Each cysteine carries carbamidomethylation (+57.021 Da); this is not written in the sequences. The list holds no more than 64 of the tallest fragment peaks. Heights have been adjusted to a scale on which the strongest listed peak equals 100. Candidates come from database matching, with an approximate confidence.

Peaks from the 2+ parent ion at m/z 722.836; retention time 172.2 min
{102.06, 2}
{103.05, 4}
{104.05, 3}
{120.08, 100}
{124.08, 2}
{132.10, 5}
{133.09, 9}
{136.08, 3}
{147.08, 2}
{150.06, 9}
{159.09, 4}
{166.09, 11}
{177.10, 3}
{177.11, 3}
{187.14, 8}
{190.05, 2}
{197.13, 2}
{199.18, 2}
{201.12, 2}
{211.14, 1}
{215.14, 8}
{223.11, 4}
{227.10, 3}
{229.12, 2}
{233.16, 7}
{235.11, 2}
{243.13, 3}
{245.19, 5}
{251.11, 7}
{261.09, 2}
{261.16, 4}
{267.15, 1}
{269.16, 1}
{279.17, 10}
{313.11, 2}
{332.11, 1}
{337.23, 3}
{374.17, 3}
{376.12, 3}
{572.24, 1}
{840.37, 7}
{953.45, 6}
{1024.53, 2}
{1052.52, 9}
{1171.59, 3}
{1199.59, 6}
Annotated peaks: 132.10 -> y1 +L; 279.17 -> y2 +F; 215.14 -> b2 +TL; 261.16 -> y2-H2O; 197.13 -> b2-H2O; 572.24 -> b5-H2O; 187.14 -> a2; 201.12 -> int VE-CO; 229.12 -> int VE; 235.11 -> int SF; 261.09 -> int ME; 374.17 -> int LME; 376.12 -> int MED; 102.06 -> imm(E); 104.05 -> imm(M); 120.08 -> imm(F)
Shortlist:
1. TLMEDVENSFFL (confidence 55%)
Neutral mass: 1443.657 Da

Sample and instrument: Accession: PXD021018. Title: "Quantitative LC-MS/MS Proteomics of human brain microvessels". The sample material stems from Homo sapiens. The sample: material: brain microvessels; extract: tryptic peptides (FASP). Enzymatic digestion was performed using trypsin. The measurements used Q Exactive HF as the mass spectrometer and HCD for fragmentation.